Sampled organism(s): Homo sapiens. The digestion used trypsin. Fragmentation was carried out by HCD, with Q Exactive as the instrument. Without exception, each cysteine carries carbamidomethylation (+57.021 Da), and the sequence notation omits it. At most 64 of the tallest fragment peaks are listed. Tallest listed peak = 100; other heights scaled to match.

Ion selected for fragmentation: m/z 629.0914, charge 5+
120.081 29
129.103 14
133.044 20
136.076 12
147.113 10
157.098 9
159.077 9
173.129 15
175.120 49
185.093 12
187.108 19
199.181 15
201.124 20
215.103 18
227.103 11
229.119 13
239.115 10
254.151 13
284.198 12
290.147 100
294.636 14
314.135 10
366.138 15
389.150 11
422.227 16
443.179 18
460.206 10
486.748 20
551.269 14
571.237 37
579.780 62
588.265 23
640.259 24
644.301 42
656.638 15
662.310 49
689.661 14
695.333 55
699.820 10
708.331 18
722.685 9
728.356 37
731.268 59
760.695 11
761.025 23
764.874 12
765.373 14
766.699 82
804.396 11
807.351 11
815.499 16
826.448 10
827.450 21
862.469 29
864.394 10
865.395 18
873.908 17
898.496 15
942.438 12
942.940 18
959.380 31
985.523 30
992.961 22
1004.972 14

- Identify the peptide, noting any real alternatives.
  SPEEQCLDVVTHW(+31.99)IQEGEEGRPKDDR 90%

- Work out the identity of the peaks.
  290.15 is y2; 766.70 is y19(3+); 579.78 is y10(2+); 731.27 is b6; 695.33 is y17(3+); 175.12 is y1; 662.31 is y16(3+); 644.30 is y11(2+); 571.24 is b5; 728.36 is y18(3+); 959.38 is b8; 992.96 is y16(2+); 486.75 is y8(2+); 201.12 is internal VT; 133.04 is imm. C(cam); 187.11 is internal DV-28; 865.40 is y14-17(2+); 942.94 is y15(2+) iso1; 215.10 is internal DV; 708.33 is y12(2+); 443.18 is b4; 873.91 is y14(2+); 422.23 is y7(2+); 173.13 is internal VT-28; 551.27 is y9(2+); 765.37 is y13(2+) iso1; 229.12 is internal LD; 764.87 is y13(2+); 942.44 is y15(2+); 185.09 is b2; 807.35 is b13(2+); 227.10 is internal PE; 389.15 is internal CLD; 804.40 is y20(3+); 239.12 is internal TH; 699.82 is y12-17(2+); 314.14 is b3; 157.10 is a2

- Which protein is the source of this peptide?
  Urokinase plasminogen activator surface receptor (PLAUR, Q03405), residues 139 to 164.

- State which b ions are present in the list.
  b2, b3, b4, b5, b6, b8 and b13.

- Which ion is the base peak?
  The peak at m/z 290.147 is assigned to y2, which represents the last 2 residues (DR), charge 1+.